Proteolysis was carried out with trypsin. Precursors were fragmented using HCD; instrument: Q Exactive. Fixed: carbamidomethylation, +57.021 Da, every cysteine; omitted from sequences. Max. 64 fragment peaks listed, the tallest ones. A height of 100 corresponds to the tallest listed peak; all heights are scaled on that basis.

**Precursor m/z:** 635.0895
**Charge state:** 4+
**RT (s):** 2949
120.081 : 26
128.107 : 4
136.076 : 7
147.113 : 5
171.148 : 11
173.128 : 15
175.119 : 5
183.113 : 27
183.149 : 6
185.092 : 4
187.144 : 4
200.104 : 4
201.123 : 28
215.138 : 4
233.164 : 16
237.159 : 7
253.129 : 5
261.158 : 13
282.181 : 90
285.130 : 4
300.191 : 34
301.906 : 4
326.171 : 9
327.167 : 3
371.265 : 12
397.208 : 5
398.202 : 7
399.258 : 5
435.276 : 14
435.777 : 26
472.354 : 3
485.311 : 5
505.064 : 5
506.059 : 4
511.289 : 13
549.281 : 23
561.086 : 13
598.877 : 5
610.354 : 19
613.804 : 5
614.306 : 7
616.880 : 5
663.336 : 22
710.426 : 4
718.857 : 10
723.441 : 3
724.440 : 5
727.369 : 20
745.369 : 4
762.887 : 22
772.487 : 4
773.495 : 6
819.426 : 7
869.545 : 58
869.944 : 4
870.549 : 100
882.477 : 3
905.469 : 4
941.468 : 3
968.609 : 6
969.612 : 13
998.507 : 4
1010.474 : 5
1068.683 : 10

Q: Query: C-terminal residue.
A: R = arginine.

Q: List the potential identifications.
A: LFAPLDAATLAQVEPQYRPSHGR
Estimated probability: 99%
Alternatives: -

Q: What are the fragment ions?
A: 120.081 [F immonium], 136.076 [Y immonium], 175.119 [y1], 233.164 [a2], 261.158 [b2], 282.181 [int(APL)], 326.171 [int(PLD)], 397.208 [int(APLD)], 549.281 [y9²⁺], 613.804 [y10²⁺], 614.306 [y10²⁺ iso1], 663.336 [y11²⁺], 718.857 [y12-NH3²⁺], 727.369 [y12²⁺], 762.887 [y13²⁺], 819.426 [y14²⁺], 869.944 [y15²⁺], 882.477 [b9-H2O], 905.469 [y16²⁺], 998.507 [y18²⁺]

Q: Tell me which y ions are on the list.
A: y1, y9, y10, y11, y12, y13, y14, y15, y16 and y18.

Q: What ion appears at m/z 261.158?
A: The peak at m/z 261.158 is b2: the first 2 residues (LF), charge 1+.

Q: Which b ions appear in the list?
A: b2.

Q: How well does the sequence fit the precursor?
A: Theory gives m/z 635.0869; the error is then +4.0 ppm.